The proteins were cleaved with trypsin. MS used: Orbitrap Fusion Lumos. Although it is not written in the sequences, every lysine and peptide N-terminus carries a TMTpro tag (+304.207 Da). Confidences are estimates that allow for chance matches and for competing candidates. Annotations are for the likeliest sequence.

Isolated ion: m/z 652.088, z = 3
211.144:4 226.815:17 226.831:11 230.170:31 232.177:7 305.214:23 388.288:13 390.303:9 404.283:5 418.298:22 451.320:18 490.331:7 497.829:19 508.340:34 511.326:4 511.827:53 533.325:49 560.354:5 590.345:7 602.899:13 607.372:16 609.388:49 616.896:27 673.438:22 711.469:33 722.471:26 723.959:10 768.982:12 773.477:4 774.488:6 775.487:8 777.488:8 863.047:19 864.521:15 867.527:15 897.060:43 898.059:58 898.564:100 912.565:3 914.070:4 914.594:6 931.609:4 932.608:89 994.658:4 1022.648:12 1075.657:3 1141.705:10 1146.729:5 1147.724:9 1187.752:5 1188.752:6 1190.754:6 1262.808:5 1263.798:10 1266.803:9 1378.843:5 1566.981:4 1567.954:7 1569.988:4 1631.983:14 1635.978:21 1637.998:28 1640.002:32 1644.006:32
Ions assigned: internal PL = 211.14; whole tag = 305.21; a1 = 390.30; b1 = 418.30; y1 = 451.32; y2-H2O = 490.33; y2 = 508.34; b4++ = 511.83; b2 = 533.33; b5++ = 560.35; b3 = 590.35; y3 = 609.39; b6++ = 616.90; b7++ = 673.44; y8++ = 711.47; y4 = 722.47; b8++ = 723.96; y9++ = 768.98; y6-H2O = 914.59; y6 = 932.61; a4 = 994.66; b4 = 1022.65
Peptide call: LDGKPLLTGK
Confidence in the match: very strong, 99%
Formula: C71[13C]21H159N15[15N]6O23; Theoretical neutral mass: 1953.2444 Da; Share of listed intensity explained: 45%; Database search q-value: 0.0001; Residues the ladder does not order: none